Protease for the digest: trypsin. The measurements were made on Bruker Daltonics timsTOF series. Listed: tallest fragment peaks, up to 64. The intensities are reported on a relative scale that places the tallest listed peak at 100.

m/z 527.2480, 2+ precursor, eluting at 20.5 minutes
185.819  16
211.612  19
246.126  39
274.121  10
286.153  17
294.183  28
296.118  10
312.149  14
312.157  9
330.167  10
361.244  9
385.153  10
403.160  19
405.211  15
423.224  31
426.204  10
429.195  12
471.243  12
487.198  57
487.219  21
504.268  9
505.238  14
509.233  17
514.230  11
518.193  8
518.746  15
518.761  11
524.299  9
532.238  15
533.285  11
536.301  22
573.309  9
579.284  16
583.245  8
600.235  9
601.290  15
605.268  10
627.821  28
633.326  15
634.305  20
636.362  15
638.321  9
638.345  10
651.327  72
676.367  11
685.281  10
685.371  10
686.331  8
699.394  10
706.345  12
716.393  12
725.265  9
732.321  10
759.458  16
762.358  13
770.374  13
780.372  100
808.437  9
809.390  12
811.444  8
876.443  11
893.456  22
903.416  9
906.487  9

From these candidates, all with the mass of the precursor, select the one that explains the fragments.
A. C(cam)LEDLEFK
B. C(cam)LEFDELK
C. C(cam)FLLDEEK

Choose A, C(cam)LEDLEFK. For the b and y ions, the match counts are 9 for A, 6 for B and 1 for C.

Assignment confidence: very high, 99%
What each peak is: 294.183 (y2) | 423.224 (y3) | 536.301 (y4) | 651.327 (y5) | 780.372 (y6) | 893.456 (y7) | 274.121 (b2) | 403.160 (b3) | 518.193 (b4) | 405.211 (y3-H2O) | 633.326 (y5-H2O) | 634.305 (y5-NH3) | 762.358 (y6-H2O) | 876.443 (y7-NH3) | 385.153 (b3-H2O) | 246.126 (a2) | 518.746 (parent-NH3^2+) | 471.243 (LEDL internal) | 487.198 (EDLE internal)